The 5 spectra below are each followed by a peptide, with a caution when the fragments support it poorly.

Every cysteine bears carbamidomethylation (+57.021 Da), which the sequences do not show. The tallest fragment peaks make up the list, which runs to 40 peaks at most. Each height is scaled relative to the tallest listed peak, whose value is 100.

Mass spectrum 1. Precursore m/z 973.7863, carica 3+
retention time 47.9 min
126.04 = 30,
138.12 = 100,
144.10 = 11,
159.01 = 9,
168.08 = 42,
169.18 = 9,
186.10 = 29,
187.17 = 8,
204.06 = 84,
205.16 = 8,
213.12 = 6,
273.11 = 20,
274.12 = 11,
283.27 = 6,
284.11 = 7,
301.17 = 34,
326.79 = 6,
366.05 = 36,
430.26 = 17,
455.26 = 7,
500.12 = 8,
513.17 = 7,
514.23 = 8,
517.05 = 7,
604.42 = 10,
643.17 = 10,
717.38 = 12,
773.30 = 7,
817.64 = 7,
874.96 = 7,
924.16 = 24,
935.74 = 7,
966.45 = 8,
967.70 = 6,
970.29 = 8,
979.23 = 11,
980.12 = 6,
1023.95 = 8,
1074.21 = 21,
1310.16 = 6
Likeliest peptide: NWETEITAQPDGGKTENCAVLSGAANGK via the M+1 peak
ID confidence: fairly high
Precursor neutral mass: 2918.337 Da (M+1 peak)
Peak labels:
126.04 = 30 "n/a",
138.12 = 100 "n/a",
144.10 = 11 "n/a",
159.01 = 9 "immonium W",
168.08 = 42 "n/a",
169.18 = 9 "n/a",
186.10 = 29 "y(2)-H2O",
187.17 = 8 "n/a",
204.06 = 84 "y(2)",
205.16 = 8 "n/a",
213.12 = 6 "n/a",
273.11 = 20 "a(2)",
274.12 = 11 "n/a",
283.27 = 6 "b(2)-H2O",
284.11 = 7 "b(2)-NH3",
301.17 = 34 "b(2)",
326.79 = 6 "n/a",
366.05 = 36 "n/a",
430.26 = 17 "b(3)",
455.26 = 7 "n/a",
500.12 = 8 "n/a",
513.17 = 7 "b(4)-H2O",
514.23 = 8 "b(4)-NH3",
517.05 = 7 "n/a",
604.42 = 10 "y(7)",
643.17 = 10 "b(5)-NH3 or b(11) 2+",
717.38 = 12 "y(8)",
773.30 = 7 "b(6)",
817.64 = 7 "y(17) 2+",
874.96 = 7 "y(18) 2+",
924.16 = 24 "n/a",
935.74 = 7 "y(27) 3+",
966.45 = 8 "n/a",
967.70 = 6 "precursor-H2O 3+",
970.29 = 8 "n/a",
979.23 = 11 "n/a",
980.12 = 6 "n/a",
1023.95 = 8 "n/a",
1074.21 = 21 "n/a",
1310.16 = 6 "n/a"

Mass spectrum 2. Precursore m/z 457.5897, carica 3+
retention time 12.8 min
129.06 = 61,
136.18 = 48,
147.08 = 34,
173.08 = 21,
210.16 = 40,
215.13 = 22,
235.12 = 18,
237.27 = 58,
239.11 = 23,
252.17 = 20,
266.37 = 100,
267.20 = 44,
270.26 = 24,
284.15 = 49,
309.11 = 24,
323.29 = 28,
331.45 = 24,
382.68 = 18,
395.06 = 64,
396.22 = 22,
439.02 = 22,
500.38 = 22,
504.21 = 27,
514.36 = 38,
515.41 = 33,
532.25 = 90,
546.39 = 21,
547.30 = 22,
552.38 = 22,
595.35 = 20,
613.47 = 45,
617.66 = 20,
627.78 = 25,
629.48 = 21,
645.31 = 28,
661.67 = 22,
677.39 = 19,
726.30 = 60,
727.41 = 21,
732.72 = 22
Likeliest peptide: HTVGHIILSEHK
ID confidence: high
Precursor neutral mass: 1369.747 Da
Peak labels:
129.06 = 61 "y(1)-H2O",
136.18 = 48 "n/a",
147.08 = 34 "y(1)",
173.08 = 21 "n/a",
210.16 = 40 "n/a",
215.13 = 22 "n/a",
235.12 = 18 "n/a",
237.27 = 58 "n/a",
239.11 = 23 "b(2)",
252.17 = 20 "n/a",
266.37 = 100 "n/a",
267.20 = 44 "n/a",
270.26 = 24 "n/a",
284.15 = 49 "y(2)",
309.11 = 24 "n/a",
323.29 = 28 "b(6) 2+",
331.45 = 24 "n/a",
382.68 = 18 "n/a",
395.06 = 64 "b(4)",
396.22 = 22 "b(4) iso1",
439.02 = 22 "n/a",
500.38 = 22 "n/a",
504.21 = 27 "a(5)",
514.36 = 38 "n/a",
515.41 = 33 "n/a",
532.25 = 90 "b(5)",
546.39 = 21 "n/a",
547.30 = 22 "n/a",
552.38 = 22 "n/a",
595.35 = 20 "n/a",
613.47 = 45 "n/a",
617.66 = 20 "y(11) 2+",
627.78 = 25 "n/a",
629.48 = 21 "n/a",
645.31 = 28 "b(6)",
661.67 = 22 "n/a",
677.39 = 19 "n/a",
726.30 = 60 "y(6)",
727.41 = 21 "y(6) iso1",
732.72 = 22 "n/a"

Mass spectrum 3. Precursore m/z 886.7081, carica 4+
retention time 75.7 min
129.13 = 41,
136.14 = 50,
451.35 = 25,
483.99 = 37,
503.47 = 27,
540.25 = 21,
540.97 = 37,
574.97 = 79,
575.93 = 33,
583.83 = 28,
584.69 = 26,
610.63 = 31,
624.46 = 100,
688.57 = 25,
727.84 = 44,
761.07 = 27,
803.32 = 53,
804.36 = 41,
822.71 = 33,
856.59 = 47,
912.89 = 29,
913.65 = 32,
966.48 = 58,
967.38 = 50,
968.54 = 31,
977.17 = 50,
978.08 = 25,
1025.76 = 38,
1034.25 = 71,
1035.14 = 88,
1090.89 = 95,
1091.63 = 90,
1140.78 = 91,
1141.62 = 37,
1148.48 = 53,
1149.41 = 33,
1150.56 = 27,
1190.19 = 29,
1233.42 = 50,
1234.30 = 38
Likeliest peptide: QQARM(+15.99)TASAASELILSKEQLYEM(+15.99)FQNILGIK
ID confidence: very low
Precursor neutral mass: 3542.803 Da
Peak labels:
129.13 = 41 "y(1)-H2O or b(2) 2+",
136.14 = 50 "immonium Y",
451.35 = 25 "n/a",
483.99 = 37 "n/a",
503.47 = 27 "n/a",
540.25 = 21 "y(9) 2+",
540.97 = 37 "n/a",
574.97 = 79 "n/a",
575.93 = 33 "n/a",
583.83 = 28 "n/a",
584.69 = 26 "n/a",
610.63 = 31 "n/a",
624.46 = 100 "n/a",
688.57 = 25 "n/a",
727.84 = 44 "n/a",
761.07 = 27 "n/a",
803.32 = 53 "b(7)",
804.36 = 41 "n/a",
822.71 = 33 "b(22) 3+",
856.59 = 47 "n/a",
912.89 = 29 "n/a",
913.65 = 32 "n/a",
966.48 = 58 "b(18) 2+",
967.38 = 50 "n/a",
968.54 = 31 "n/a",
977.17 = 50 "n/a",
978.08 = 25 "n/a",
1025.76 = 38 "n/a",
1034.25 = 71 "n/a",
1035.14 = 88 "n/a",
1090.89 = 95 "n/a",
1091.63 = 90 "n/a",
1140.78 = 91 "n/a",
1141.62 = 37 "n/a",
1148.48 = 53 "y(19) 2+",
1149.41 = 33 "n/a",
1150.56 = 27 "n/a",
1190.19 = 29 "n/a",
1233.42 = 50 "b(22) 2+",
1234.30 = 38 "n/a"

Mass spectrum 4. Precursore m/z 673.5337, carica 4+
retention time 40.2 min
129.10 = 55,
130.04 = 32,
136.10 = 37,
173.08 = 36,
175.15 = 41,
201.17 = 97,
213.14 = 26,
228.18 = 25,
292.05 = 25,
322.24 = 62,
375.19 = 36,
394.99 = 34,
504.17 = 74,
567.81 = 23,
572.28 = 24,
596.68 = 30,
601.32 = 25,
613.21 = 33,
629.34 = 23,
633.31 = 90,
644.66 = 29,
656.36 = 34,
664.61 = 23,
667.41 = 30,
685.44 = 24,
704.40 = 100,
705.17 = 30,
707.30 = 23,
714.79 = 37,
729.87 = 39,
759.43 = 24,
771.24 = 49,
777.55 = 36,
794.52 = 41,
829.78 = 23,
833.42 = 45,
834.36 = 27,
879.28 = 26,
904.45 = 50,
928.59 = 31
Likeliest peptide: GGEERVGEEDEEAAEAEAEAEEAER
ID confidence: fairly high
Precursor neutral mass: 2690.106 Da
Peak labels:
129.10 = 55 "n/a",
130.04 = 32 "n/a",
136.10 = 37 "n/a",
173.08 = 36 "n/a",
175.15 = 41 "y(1)",
201.17 = 97 "n/a",
213.14 = 26 "n/a",
228.18 = 25 "n/a",
292.05 = 25 "n/a",
322.24 = 62 "n/a",
375.19 = 36 "y(3)",
394.99 = 34 "n/a",
504.17 = 74 "y(4)",
567.81 = 23 "n/a",
572.28 = 24 "n/a",
596.68 = 30 "n/a",
601.32 = 25 "n/a",
613.21 = 33 "n/a",
629.34 = 23 "n/a",
633.31 = 90 "y(5)",
644.66 = 29 "n/a",
656.36 = 34 "n/a",
664.61 = 23 "n/a",
667.41 = 30 "n/a",
685.44 = 24 "b(7) or b(13)-H2O 2+",
704.40 = 100 "y(6)",
705.17 = 30 "n/a",
707.30 = 23 "n/a",
714.79 = 37 "n/a",
729.87 = 39 "b(14) 2+",
759.43 = 24 "n/a",
771.24 = 49 "n/a",
777.55 = 36 "n/a",
794.52 = 41 "b(15) 2+",
829.78 = 23 "b(16) 2+",
833.42 = 45 "y(7)",
834.36 = 27 "y(7) iso1",
879.28 = 26 "n/a",
904.45 = 50 "y(8)",
928.59 = 31 "n/a"

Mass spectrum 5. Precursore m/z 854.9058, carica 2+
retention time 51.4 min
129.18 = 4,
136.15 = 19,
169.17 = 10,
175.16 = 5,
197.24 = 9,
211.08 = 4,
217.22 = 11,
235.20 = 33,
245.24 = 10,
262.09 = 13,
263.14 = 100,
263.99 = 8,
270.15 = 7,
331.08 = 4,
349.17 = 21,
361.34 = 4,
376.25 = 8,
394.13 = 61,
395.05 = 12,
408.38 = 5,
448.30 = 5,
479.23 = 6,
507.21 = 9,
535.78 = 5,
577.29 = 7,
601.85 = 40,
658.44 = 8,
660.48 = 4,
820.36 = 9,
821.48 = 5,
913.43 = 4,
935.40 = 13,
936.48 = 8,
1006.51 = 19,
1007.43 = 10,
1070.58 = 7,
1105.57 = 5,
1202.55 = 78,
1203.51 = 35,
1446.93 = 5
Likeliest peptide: QDGETGDGAKENIVYL
ID confidence: low
Precursor neutral mass: 1707.797 Da
Peak labels:
129.18 = 4 "n/a",
136.15 = 19 "immonium Y",
169.17 = 10 "n/a",
175.16 = 5 "n/a",
197.24 = 9 "n/a",
211.08 = 4 "n/a",
217.22 = 11 "n/a",
235.20 = 33 "n/a",
245.24 = 10 "n/a",
262.09 = 13 "n/a",
263.14 = 100 "n/a",
263.99 = 8 "n/a",
270.15 = 7 "n/a",
331.08 = 4 "n/a",
349.17 = 21 "n/a",
361.34 = 4 "n/a",
376.25 = 8 "y(3)-H2O",
394.13 = 61 "y(3)",
395.05 = 12 "y(3) iso1",
408.38 = 5 "n/a",
448.30 = 5 "n/a",
479.23 = 6 "n/a",
507.21 = 9 "y(4)",
535.78 = 5 "n/a",
577.29 = 7 "n/a",
601.85 = 40 "b(12) 2+",
658.44 = 8 "b(13) 2+",
660.48 = 4 "n/a",
820.36 = 9 "n/a",
821.48 = 5 "n/a",
913.43 = 4 "n/a",
935.40 = 13 "n/a",
936.48 = 8 "n/a",
1006.51 = 19 "y(9)",
1007.43 = 10 "y(9) iso1",
1070.58 = 7 "b(11)-H2O",
1105.57 = 5 "n/a",
1202.55 = 78 "b(12)",
1203.51 = 35 "b(12) iso1",
1446.93 = 5 "n/a"

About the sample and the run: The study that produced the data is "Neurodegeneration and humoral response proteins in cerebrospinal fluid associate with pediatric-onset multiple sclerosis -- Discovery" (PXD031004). The sample material stems from Homo sapiens. Protease: trypsin. Instrument for these spectra: Orbitrap Fusion. Fragment m/z values are accurate only to about 0.5.